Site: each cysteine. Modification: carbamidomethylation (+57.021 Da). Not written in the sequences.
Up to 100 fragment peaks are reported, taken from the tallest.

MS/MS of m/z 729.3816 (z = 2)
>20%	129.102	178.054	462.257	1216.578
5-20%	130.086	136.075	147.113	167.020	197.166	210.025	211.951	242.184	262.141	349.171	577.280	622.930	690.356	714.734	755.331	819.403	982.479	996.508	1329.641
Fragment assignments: y1 147.113; y2 262.141; y3 349.171; y4 462.257; y5 577.280; y6 690.356; y7 819.403; y8 982.479; y10 1216.578; y11 1329.641; b2 242.184; b8 996.508; y1-H2O 129.102; y1-NH3 130.086; imm Y 136.075
Suggested sequence: KISFYELDLSDK (confidence 0.99)
PTMs: none
Chemical formula: C67H104N14O22
Mass error: +2.5 ppm
Matched intensity: 75%
Bond coverage: 10 of 11
Measured neutral mass: 1456.749 Da

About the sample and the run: Enzyme used for proteolysis: trypsin. These are HCD spectra acquired on Q Exactive.